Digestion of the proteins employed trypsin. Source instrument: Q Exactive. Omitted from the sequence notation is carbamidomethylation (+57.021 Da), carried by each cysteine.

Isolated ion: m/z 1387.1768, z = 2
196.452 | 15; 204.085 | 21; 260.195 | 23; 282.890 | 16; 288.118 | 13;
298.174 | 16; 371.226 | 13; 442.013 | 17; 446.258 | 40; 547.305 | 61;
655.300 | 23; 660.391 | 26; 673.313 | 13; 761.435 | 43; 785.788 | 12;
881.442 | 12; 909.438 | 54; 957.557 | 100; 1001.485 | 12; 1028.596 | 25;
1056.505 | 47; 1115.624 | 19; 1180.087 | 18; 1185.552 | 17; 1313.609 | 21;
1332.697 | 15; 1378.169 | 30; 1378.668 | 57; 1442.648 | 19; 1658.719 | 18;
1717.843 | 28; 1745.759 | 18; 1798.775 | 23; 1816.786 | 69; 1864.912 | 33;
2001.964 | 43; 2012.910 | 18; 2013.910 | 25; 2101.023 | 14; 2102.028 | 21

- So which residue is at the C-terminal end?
  Lysine (K).

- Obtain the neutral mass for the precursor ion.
  Mass (neutral) 2772.339 Da, computed as (m/z − 1.00728) × 2.

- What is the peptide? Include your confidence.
  GAGETTGVVHFEQESESAPVTLTGEIK
Match probability: 99%

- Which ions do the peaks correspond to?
  m/z 260.195: y_2
m/z 446.258: y_4
m/z 547.305: y_5
m/z 660.391: y_6
m/z 761.435: y_7
m/z 957.557: y_9
m/z 1028.596: y_10
m/z 1115.624: y_11
m/z 1717.843: y_16
m/z 1864.912: y_17
m/z 2001.964: y_18
m/z 1001.485: y_18 2+
m/z 2101.023: y_19
m/z 673.313: b_8
m/z 909.438: b_10
m/z 1056.505: b_11
m/z 1185.552: b_12
m/z 1313.609: b_13
m/z 1442.648: b_14
m/z 1658.719: b_16
m/z 1745.759: b_17
m/z 1816.786: b_18
m/z 2012.910: b_20
m/z 371.226: y_3-H2O
m/z 655.300: b_8-H2O
m/z 1798.775: b_18-H2O
m/z 881.442: a_10
m/z 1378.169: precursor-H2O 2+
m/z 1378.668: precursor-NH3 2+
m/z 288.118: internal GET
m/z 298.174: internal PVT
m/z 2013.910: b_20 isotope
m/z 2102.028: y_19 isotope

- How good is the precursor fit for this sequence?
  The calculated m/z equals 1387.1800; accordingly, the error equals -2.3 ppm.